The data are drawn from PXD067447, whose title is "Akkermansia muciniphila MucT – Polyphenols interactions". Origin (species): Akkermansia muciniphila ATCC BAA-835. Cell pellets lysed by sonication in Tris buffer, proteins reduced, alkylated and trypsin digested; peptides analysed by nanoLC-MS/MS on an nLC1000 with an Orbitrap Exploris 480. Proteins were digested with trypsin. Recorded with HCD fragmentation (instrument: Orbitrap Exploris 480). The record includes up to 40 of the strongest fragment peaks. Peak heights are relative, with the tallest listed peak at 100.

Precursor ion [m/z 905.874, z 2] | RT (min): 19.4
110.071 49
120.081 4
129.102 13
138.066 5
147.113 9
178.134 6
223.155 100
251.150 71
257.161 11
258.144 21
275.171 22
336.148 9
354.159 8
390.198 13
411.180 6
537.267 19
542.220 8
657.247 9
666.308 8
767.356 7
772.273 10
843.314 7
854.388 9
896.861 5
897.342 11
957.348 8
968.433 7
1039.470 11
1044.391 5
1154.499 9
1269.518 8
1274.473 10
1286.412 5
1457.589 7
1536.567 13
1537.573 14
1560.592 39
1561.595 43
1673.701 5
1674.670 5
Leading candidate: HICGMDDANSTEFDQK (confident, 99%)
Molecular formula: C73H111N21O29S2
Intensity explained: 94%
Bond coverage: 14 of 15
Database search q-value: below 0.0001
Protein: CTP synthase (pyrG, B2ULX0)
Location: 394-409
Precursor neutral mass: 1809.733 Da
Peak labels: H immonium 110.071 | F immonium 120.081 | y1-H2O+ 129.102 | y1+ 147.113 | a2+ 223.155 | b2+ 251.150 | y2-H2O+ 257.161 | y2-NH3+ 258.144 | y2+ 275.171 | b3-H2O+ 336.148 | b3+ 354.159 | y3+ 390.198 | b4+ 411.180 | y4+ 537.267 | b5+ 542.220 | b6+ 657.247 | y5+ 666.308 | y6+ 767.356 | b7+ 772.273 | b8+ 843.314 | y7+ 854.388 | p-H2O++ 896.861 | b9+ 957.348 | y8+ 968.433 | y9+ 1039.470 | b10+ 1044.391 | y10+ 1154.499 | y11+ 1269.518 | b12+ 1274.473 | y13+ 1457.589 | b14+ 1536.567 | b14+ isotope 1537.573 | y14+ 1560.592 | y14+ isotope 1561.595